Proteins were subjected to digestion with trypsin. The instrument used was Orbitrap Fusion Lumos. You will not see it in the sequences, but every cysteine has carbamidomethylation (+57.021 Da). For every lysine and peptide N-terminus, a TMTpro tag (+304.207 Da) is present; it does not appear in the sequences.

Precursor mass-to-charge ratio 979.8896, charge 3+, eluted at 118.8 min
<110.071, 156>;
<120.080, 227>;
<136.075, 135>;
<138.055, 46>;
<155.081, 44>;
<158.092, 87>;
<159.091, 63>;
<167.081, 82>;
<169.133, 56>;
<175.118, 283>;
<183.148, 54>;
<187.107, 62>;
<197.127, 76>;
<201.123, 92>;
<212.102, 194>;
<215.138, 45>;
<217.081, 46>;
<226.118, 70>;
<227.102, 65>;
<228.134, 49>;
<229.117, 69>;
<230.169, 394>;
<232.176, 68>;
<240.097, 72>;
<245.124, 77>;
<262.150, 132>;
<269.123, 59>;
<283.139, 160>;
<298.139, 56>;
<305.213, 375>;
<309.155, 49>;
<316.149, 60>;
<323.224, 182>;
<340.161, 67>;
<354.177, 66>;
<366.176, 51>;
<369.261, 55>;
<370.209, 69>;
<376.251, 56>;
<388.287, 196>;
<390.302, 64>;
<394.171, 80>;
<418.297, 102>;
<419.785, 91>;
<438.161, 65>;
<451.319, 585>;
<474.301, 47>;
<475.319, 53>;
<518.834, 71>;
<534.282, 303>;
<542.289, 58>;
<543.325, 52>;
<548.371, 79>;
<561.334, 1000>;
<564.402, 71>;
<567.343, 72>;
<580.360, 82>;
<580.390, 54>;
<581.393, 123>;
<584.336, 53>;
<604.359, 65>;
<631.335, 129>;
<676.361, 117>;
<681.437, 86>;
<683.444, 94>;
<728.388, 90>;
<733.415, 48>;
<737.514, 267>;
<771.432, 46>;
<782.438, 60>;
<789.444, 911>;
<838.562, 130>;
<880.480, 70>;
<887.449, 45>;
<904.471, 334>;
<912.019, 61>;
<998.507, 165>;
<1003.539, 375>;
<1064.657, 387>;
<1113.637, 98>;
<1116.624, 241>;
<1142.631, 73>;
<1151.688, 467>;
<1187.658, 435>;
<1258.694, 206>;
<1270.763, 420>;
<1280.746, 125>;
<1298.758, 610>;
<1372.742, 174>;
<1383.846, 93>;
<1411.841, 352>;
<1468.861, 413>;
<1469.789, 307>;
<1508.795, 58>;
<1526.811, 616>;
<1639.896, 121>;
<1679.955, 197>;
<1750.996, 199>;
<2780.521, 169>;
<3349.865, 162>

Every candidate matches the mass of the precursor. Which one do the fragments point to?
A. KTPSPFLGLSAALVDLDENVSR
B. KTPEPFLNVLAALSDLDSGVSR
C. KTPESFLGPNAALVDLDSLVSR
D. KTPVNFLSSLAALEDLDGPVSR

C, peptide KTPESFLGPNAALVDLDSLVSR. For the b and y ions, the match counts are 6 for A, 7 for B, 26 for C and 6 for D.

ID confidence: secure, 99%
Explained peaks:
561.334,y5
789.444,y7
1526.811,y15
1298.758,b6
1151.688,b5
1187.658,y11
1270.763,a6
1468.861,b8
1064.657,b4
1003.539,y9
305.213,intact tag
1411.841,b7
904.471,y8
1469.789,y14
175.118,y1
737.514,b1
1116.624,y10
120.080,immonium F
1258.694,y12
1750.996,b11
1679.955,b10
212.102,PN internal
1372.742,y13
283.139,PNA internal
262.150,y2
838.562,b2
1280.746,b6-H2O
1639.896,y16
676.361,y6
1383.846,a7
201.123,SL internal
419.785,b2²⁺
158.092,y1-NH3
245.124,y2-NH3
567.343,b5-H2O²⁺
229.117,DL internal
370.209,NAAL internal
340.161,GPNA internal
354.177,PNAA internal
227.102,PE internal
187.107,VS internal
316.149,LDS internal
269.123,GPN internal
1508.795,y15-H2O
298.139,LDS-H2O internal
369.261,b1²⁺
543.325,y5-H2O
474.301,y4
217.081,ES internal
771.432,y7-H2O
887.449,y8-NH3
155.081,GP internal